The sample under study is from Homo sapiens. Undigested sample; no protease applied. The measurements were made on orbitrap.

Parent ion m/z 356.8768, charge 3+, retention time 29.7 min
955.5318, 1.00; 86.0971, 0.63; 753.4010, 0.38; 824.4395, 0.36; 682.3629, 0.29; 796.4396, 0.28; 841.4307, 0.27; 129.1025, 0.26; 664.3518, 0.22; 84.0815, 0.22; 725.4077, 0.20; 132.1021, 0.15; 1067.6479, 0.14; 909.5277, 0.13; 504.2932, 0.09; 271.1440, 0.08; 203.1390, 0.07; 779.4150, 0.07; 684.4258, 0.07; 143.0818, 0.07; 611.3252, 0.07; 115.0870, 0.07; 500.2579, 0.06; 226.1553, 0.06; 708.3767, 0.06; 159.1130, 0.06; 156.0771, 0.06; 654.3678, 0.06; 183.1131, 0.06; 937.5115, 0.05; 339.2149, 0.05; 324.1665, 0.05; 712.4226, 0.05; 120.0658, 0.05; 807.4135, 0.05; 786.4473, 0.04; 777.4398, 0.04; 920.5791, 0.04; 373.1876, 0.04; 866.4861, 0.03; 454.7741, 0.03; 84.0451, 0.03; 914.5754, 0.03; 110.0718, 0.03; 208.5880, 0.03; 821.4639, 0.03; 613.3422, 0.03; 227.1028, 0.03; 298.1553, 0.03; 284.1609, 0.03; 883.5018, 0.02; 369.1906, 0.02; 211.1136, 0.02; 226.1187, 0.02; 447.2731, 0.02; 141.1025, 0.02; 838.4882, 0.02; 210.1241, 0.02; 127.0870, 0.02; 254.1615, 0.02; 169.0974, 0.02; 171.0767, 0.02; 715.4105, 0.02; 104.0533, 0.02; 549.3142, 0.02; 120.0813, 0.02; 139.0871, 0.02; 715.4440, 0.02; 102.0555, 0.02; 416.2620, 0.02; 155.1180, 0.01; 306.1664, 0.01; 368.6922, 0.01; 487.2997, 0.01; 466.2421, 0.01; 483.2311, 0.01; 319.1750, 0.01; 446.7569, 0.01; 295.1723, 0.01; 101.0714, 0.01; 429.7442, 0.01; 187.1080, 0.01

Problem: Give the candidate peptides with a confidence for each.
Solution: PRDNKAAALL (99%)

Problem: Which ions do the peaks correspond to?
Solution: y1 132.1021, b2 254.1615, b3 369.1906, b4 483.2311, b5 611.3252, b5++ 306.1664, b6 682.3629, b7 753.4010, b8 824.4395, b6-H2O 664.3518, b7-NH3++ 368.6922, b8-NH3 807.4135, a6 654.3678, a7 725.4077, a8 796.4396, immonium K-NH3 84.0815, immonium L/I 86.0971

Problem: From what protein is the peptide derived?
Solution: Cyclin-D1-binding protein 1 (CCNDBP1, O95273), residues 166 to 175.

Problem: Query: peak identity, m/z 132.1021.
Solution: For m/z 132.1021, the assignment is y1: the last residue (L), charge 1+.

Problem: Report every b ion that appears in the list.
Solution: b2, b3, b4, b5, b6, b7 and b8.

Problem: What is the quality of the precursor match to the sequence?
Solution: The error is -0.2 ppm, given a calculated m/z of 356.8769.